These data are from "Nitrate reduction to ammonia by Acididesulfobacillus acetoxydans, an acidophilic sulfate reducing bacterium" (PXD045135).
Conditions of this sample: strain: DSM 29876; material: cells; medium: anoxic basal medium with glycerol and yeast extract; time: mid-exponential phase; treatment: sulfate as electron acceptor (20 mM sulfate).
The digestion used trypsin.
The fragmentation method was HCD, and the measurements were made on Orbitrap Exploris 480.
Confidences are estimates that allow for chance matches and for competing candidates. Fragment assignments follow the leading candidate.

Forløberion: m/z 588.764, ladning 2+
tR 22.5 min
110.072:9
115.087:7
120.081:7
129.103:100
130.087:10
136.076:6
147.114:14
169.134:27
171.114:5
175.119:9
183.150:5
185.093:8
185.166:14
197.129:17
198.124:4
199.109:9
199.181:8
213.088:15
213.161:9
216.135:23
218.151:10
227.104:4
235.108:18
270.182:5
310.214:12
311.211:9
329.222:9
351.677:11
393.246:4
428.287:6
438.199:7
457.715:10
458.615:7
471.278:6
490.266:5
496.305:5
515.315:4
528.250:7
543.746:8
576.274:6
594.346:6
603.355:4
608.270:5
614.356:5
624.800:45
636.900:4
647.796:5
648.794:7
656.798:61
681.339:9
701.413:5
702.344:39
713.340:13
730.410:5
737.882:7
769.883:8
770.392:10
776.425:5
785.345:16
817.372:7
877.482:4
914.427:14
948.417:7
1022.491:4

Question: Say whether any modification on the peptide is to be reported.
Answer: No modifications to list.

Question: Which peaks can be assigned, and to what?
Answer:
175.12  y1 +R
490.27  y4 +ISD
702.34  y6 +PD
351.68  y6^2
817.37  y7 +D
914.43  y8 +P
457.72  y8^2
235.11  a2
120.08  immonium F

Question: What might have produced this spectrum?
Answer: DFPDPDISDR
Match probability: 99%

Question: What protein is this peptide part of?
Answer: Uncharacterized protein (DEACI_0527, A0A8S0Y244), residues 47 to 56.

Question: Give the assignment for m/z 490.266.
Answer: Peak m/z 490.266 -> y4: the last 4 residues (ISDR), charge 1+.